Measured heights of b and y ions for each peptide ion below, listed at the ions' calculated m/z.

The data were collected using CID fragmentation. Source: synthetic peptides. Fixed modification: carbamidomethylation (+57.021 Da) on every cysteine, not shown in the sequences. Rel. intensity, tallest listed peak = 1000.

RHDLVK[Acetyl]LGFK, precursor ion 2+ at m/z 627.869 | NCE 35
1108.626; 740 b9,
1098.631; 280 y9,
961.572; 1000 y8,
904.536; 720 b7,
846.545; 720 y7,
791.452; 660 b6,
733.461; 80 y6,
634.392; 210 y5,
621.347; 390 b5,
554.817; 150 b9 2+,
549.819; 60 y9 2+,
522.278; 180 b4,
481.283; 570 b8 2+,
464.287; 410 y4,
452.772; 170 b7 2+,
409.194; 640 b3,
396.230; 400 b6 2+,
367.234; 10 y6 2+,
351.203; 420 y3,
317.700; 30 y5 2+,
311.177; 20 b5 2+,
294.167; 280 b2

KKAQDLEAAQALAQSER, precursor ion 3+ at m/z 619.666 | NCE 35
1154.616; 20 b11,
1083.579; 40 b10,
1044.543; 20 y10,
973.506; 50 y9,
955.521; 140 b9,
902.469; 190 y8,
884.484; 120 b8,
864.947; 90 y16 2+,
841.939; 120 b16 2+,
813.446; 120 b7,
800.900; 40 y15 2+,
777.418; 220 b15 2+,
774.410; 560 y7,
765.381; 10 y14 2+,
733.902; 240 b14 2+,
703.373; 710 y6,
701.352; 20 y13 2+,
684.404; 70 b6,
669.872; 420 b13 2+,
643.839; 30 y12 2+,
634.354; 510 b12 2+,
590.289; 1000 y5,
587.297; 50 y11 2+,
577.812; 750 b11 2+,
571.320; 80 b5,
542.293; 410 b10 2+,
522.775; 30 y10 2+,
519.252; 450 y4,
487.257; 60 y9 2+,
478.264; 190 b9 2+,
456.293; 50 b4,
451.738; 70 y8 2+,
442.745; 150 b8 2+,
407.227; 40 b7 2+,
391.194; 230 y3,
387.709; 30 y7 2+,
352.190; 30 y6 2+,
342.706; 30 b6 2+,
328.234; 20 b3,
304.162; 70 y2,
295.648; 10 y5 2+,
286.164; 10 b5 2+,
257.197; 10 b2,
228.650; 10 b4 2+

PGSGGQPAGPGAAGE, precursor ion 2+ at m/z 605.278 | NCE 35
1062.496; 50 b14,
1005.475; 170 b13,
968.443; 30 y12,
934.438; 220 b12,
911.422; 10 y11,
863.401; 30 b11,
854.400; 30 y10,
726.342; 1000 y9,
709.326; 220 b9,
652.305; 340 b8,
629.289; 20 y8,
581.268; 30 b7,
558.252; 440 y7,
501.230; 230 y6,
484.215; 830 b6,
404.178; 20 y5,
356.156; 10 b5,
347.156; 30 y4,
276.119; 90 y3,
205.082; 50 y2

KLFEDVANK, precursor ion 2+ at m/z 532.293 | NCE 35
935.483; 790 y8,
917.473; 140 b8,
822.399; 1000 y7,
803.430; 200 b7,
732.393; 130 b6,
675.331; 170 y6,
633.324; 310 b5,
546.288; 130 y5,
518.297; 60 b4,
431.261; 410 y4,
389.255; 30 b3,
332.193; 70 y3,
261.156; 100 y2,
242.186; 80 b2

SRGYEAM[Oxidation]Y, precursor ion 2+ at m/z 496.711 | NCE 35
811.340; 1000 b7,
749.281; 40 y6,
664.305; 330 b6,
593.268; 210 b5,
529.196; 40 y4,
464.225; 500 b4,
453.195; 30 y7 2+,
406.174; 830 b7 2+,
400.154; 160 y3,
332.656; 20 b6 2+,
329.117; 260 y2,
297.138; 10 b5 2+,
244.140; 30 b2,
182.081; 360 y1

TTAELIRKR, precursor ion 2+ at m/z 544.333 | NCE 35
913.547; 1000 b8,
885.563; 50 y7,
814.526; 30 y6,
785.452; 120 b7,
685.483; 80 y5,
629.350; 30 b6,
572.399; 60 y4,
516.266; 110 b5,
493.809; 110 y8 2+,
459.315; 80 y3,
457.277; 20 b8 2+,
443.285; 190 y7 2+,
407.767; 60 y6 2+,
403.182; 70 b4,
343.245; 320 y5 2+,
303.214; 140 y2,
286.703; 40 y4 2+,
274.140; 20 b3,
203.103; 50 b2,
175.119; 490 y1

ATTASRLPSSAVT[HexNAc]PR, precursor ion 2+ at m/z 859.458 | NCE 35
1543.796; 10 b14,
1446.743; 70 b13,
1444.775; 30 y12,
1286.706; 70 y10,
1142.616; 240 b12,
1130.605; 820 y9,
1043.548; 120 b11,
1017.521; 1000 y8,
885.479; 130 b9,
833.436; 120 y6,
823.939; 470 y14 2+,
798.447; 90 b8,
773.415; 60 y13 2+,
772.402; 70 b14 2+,
746.404; 190 y5,
723.875; 140 b13 2+,
722.891; 50 y12 2+,
701.394; 130 b7,
687.373; 250 y11 2+,
643.857; 50 y10 2+,
588.310; 470 b6,
576.299; 100 y3,
571.812; 170 b12 2+,
565.806; 20 y9 2+,
509.264; 40 y8 2+,
486.759; 20 b10 2+,
460.738; 30 y7 2+,
399.727; 50 b8 2+,
345.177; 110 b4,
274.140; 20 b3,
272.172; 150 y2

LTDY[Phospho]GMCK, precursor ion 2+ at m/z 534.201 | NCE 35
954.310; 220 y7,
921.288; 70 b7,
853.262; 1000 y6,
761.258; 20 b6,
738.235; 170 y5,
630.217; 10 b5,
573.196; 50 b4,
495.205; 160 y4,
477.658; 340 y7 2+,
438.184; 30 y3,
427.135; 60 y6 2+,
330.166; 40 b3,
307.143; 60 y2,
215.139; 180 b2

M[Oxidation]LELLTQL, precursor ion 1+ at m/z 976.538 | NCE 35
845.444; 1000 b7,
829.503; 70 y7,
717.385; 540 b6,
716.419; 100 y6,
616.337; 650 b5,
587.376; 100 y5,
503.253; 270 b4,
474.292; 60 y4,
390.169; 150 b3,
361.208; 30 y3

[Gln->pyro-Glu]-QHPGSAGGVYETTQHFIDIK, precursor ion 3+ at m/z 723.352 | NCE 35
1396.613; 10 b14,
1231.632; 10 y10,
1102.589; 20 y9,
1066.459; 30 b11,
1011.471; 60 b19 2+,
1001.541; 20 y8,
960.479; 770 y18 2+,
954.929; 1000 b18 2+,
937.416; 40 b10,
911.952; 50 y17 2+,
900.494; 20 y7,
897.416; 40 b17 2+,
883.441; 60 y16 2+,
840.874; 100 b16 2+,
839.925; 40 y15 2+,
804.407; 80 y14 2+,
775.896; 40 y13 2+,
774.353; 60 b9,
772.435; 40 y6,
767.339; 50 b15 2+,
747.385; 10 y12 2+,
698.810; 20 b14 2+,
697.851; 20 y11 2+,
675.284; 20 b8,
635.376; 30 y5,
634.781; 30 b13 2+,
618.263; 20 b7,
616.320; 10 y10 2+,
584.257; 10 b12 2+,
561.242; 20 b6,
551.798; 20 y9 2+,
533.733; 10 b11 2+,
490.204; 10 b5,
488.308; 10 y4,
403.172; 10 b4,
375.224; 20 y3,
346.151; 10 b3,
260.197; 130 y2,
249.098; 80 b2

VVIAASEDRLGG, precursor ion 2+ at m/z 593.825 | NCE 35
1054.589; 110 b10,
988.506; 200 y10,
941.505; 260 b9,
875.422; 270 y9,
804.385; 310 y8,
785.404; 60 b8,
733.348; 360 y7,
670.377; 70 b7,
646.315; 130 y6,
556.309; 1000 b11 2+,
544.291; 40 y11 2+,
541.334; 110 b6,
527.798; 220 b10 2+,
517.273; 170 y5,
494.757; 370 y10 2+,
471.256; 170 b9 2+,
454.302; 160 b5,
438.215; 30 y9 2+,
402.246; 160 y4,
383.265; 120 b4,
367.177; 20 y7 2+,
312.228; 110 b3,
246.145; 40 y3,
199.144; 60 b2